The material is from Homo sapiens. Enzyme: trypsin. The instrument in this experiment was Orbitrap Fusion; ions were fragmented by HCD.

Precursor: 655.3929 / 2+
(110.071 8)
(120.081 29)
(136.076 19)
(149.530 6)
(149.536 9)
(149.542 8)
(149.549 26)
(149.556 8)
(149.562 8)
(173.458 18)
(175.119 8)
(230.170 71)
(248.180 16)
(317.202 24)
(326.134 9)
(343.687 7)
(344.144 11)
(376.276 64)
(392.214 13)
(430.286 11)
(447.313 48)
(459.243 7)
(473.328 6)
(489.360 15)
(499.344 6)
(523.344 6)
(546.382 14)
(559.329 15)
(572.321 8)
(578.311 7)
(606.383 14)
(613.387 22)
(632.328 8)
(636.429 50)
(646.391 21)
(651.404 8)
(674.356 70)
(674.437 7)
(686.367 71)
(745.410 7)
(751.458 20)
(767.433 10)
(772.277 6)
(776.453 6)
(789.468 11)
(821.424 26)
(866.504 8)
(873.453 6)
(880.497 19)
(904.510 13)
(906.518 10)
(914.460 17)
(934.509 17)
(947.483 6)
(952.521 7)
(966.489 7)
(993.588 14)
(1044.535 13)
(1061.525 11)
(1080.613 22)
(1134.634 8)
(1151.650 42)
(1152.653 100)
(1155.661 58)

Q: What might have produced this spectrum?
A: (tmt)-SLEDFLK(tmt) - secure

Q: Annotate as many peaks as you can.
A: whole tag 230.170 | b4 674.356 | y1 376.276 | y3 636.429 | immonium F 120.081 | b5 821.424 | b1 317.202 | precursor-H2O++ 646.391 | y4 751.458 | y5 880.497 | b6 934.509 | b3 559.329 | y2 489.360 | y6 993.588 | b2 430.286 | a6 906.518

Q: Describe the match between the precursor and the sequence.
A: By calculation the m/z is 655.3920, which means an error of +1.3 ppm.

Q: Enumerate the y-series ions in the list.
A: y1, y2, y3, y4, y5 and y6.

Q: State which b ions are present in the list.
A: b1, b2, b3, b4, b5 and b6.

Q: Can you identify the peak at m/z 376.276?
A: The ion y1 accounts for m/z 376.276: the last residue (K), charge 1+.